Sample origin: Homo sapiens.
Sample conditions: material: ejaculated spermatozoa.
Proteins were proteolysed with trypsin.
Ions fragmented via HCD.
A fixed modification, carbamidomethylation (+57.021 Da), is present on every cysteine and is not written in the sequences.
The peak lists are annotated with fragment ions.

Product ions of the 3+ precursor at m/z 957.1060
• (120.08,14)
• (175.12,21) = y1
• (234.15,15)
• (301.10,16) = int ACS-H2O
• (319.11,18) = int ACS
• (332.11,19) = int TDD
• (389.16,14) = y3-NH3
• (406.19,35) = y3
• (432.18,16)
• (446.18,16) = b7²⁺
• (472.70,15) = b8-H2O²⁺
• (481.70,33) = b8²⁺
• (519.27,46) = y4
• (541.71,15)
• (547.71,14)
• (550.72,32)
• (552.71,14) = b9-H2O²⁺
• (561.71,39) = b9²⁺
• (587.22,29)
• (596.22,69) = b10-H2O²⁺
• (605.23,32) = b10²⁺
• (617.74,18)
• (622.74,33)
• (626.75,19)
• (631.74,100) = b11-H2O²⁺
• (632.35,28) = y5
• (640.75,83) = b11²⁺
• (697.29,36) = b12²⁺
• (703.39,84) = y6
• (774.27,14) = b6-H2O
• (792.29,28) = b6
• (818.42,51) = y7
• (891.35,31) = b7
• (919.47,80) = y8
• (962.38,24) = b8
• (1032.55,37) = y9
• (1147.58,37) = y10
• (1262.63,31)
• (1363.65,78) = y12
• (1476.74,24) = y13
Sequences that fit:
#1 ENNHCHVACSALITDDLTDAIICAR - 0.99
PTMs: only the fixed ones | Calculated monoisotopic mass: 2868.2953 Da | Mass error: +0.3 ppm | Species: Homo sapiens | Measured neutral mass: 2868.296 Da | Residues whose order the peaks leave open: E1-H6, T14-D15, C23-A24